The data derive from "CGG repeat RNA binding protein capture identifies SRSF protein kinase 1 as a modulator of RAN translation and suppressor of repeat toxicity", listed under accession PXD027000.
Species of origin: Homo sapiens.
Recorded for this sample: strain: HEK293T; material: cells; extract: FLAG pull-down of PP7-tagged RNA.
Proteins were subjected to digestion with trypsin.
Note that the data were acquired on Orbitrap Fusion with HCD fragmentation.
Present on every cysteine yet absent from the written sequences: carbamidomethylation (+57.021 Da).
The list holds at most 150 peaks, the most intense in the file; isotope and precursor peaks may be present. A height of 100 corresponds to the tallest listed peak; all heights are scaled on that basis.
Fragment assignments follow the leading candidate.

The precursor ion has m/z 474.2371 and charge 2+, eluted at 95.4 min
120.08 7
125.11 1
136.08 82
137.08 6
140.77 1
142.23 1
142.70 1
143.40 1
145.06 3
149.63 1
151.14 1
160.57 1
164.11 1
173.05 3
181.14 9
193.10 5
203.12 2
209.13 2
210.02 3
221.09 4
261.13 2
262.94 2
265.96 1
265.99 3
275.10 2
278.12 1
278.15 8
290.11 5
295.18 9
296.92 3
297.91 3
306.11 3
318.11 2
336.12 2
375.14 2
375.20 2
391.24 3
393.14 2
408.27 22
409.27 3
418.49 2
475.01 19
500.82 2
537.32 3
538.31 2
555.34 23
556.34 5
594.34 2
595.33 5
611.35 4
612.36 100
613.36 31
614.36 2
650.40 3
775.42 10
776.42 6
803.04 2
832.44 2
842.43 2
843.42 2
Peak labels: 181.14 y1, 612.36 y5, 775.42 y6, 832.44 y7, 173.05 b2, 336.12 b3, 164.11 y1-NH3, 594.34 y5-H2O, 595.33 y5-NH3, 318.11 b3-H2O, 145.06 a2, 193.10 internal GY-CO, 221.09 internal GY, 278.15 internal R[Label:13C(6)]D, 136.08 imm. Y, 137.08 imm. Y M+1, 613.36 y5 M+1, 776.42 y6 M+1
Leading candidate: DGYR[Label:13C(6)]DGPR[Label:13C(6)] (confidence 0.45)